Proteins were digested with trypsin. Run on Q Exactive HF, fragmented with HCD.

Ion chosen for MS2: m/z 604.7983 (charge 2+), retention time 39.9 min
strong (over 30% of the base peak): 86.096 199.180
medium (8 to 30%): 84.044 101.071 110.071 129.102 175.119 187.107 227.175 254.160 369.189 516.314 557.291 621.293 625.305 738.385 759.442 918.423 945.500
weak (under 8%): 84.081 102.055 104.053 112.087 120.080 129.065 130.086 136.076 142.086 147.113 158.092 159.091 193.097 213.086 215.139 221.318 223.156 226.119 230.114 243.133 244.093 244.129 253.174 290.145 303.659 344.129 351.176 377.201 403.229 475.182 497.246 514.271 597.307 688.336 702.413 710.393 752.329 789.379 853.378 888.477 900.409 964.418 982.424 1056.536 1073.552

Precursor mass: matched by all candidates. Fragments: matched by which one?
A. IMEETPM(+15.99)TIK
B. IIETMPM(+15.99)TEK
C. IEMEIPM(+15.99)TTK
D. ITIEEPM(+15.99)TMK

Answer: B
How many b and y ions match? 1 for A, 7 for B, 2 for C and 3 for D.

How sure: 98%
Peaks accounted for:
147.113,y1
377.201,y3
621.293,y5
752.329,y6
853.378,y7
982.424,y8
227.175,b2
129.102,y1-H2O
130.086,y1-NH3
557.291,y5-CH4SO
688.336,y6-CH4SO
789.379,y7-CH4SO
918.423,y8-CH4SO
964.418,y8-H2O
199.180,a2
215.139,internal IE-CO
243.133,internal IE
475.182,internal PM(+15.99)TE
84.044,E-H2O immonium
84.081,K-NH3 immonium
86.096,L/I immonium
102.055,E immonium
104.053,M immonium